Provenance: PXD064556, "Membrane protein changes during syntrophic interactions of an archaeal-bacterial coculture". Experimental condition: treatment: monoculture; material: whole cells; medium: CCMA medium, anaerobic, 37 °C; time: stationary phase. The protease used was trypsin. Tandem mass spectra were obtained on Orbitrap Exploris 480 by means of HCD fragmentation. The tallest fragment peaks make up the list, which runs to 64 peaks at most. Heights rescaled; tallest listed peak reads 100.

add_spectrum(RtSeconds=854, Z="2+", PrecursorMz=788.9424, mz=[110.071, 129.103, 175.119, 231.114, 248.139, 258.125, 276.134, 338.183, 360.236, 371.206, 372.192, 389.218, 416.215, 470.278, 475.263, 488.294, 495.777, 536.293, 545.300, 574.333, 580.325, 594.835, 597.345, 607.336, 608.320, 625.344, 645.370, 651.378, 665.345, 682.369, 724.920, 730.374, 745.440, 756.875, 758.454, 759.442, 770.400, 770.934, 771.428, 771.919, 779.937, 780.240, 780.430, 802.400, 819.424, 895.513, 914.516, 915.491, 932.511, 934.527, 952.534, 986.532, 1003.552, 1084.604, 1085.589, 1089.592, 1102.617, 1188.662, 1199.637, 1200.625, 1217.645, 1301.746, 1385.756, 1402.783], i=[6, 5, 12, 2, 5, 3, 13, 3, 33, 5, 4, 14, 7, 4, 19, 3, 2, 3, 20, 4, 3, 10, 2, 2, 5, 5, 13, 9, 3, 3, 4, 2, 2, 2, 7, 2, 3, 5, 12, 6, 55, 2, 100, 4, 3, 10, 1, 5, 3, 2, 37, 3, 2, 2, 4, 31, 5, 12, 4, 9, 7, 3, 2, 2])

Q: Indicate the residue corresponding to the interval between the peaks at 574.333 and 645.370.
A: With a residue mass of 71.037, alanine (A) matches the gap of 71.037.

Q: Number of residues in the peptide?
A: Its length is 14 residues.

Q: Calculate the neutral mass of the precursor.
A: Multiplying (m/z − 1.00728) by 2 gives a neutral mass of 1575.870 Da.

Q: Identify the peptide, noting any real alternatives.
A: QFIVHGHIAVN[Deamidated]GKR
Est. probability: 99%
Competing matches: none

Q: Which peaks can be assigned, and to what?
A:
175.12  y1+
360.24  y3+
475.26  y4+
574.33  y5+
645.37  y6+
758.45  y7+
895.51  y8+
952.53  y9+
1089.59  y10+
545.30  y10++
1188.66  y11+
594.84  y11++
1301.75  y12+
651.38  y12++
276.13  b2+
389.22  b3+
625.34  b5+
682.37  b6+
819.42  b7+
932.51  b8+
1003.55  b9+
1102.62  b10+
1217.65  b11+
258.13  b2-H2O+
371.21  b3-H2O+
372.19  b3-NH3+
470.28  b4-H2O+
607.34  b5-H2O+
608.32  b5-NH3+
665.35  b6-NH3+
802.40  b7-NH3+
915.49  b8-NH3+
1084.60  b10-H2O+
1085.59  b10-NH3+
1199.64  b11-H2O+
1200.63  b11-NH3+
248.14  a2+
779.94  p-H2O++
780.43  p-NH3++
110.07  H immonium

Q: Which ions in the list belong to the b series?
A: b2, b3, b5, b6, b7, b8, b9, b10 and b11.

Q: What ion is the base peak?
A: m/z 780.430 = p-NH3++; the whole peptide after loss of ammonia.

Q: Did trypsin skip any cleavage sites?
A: 1 found, after K13.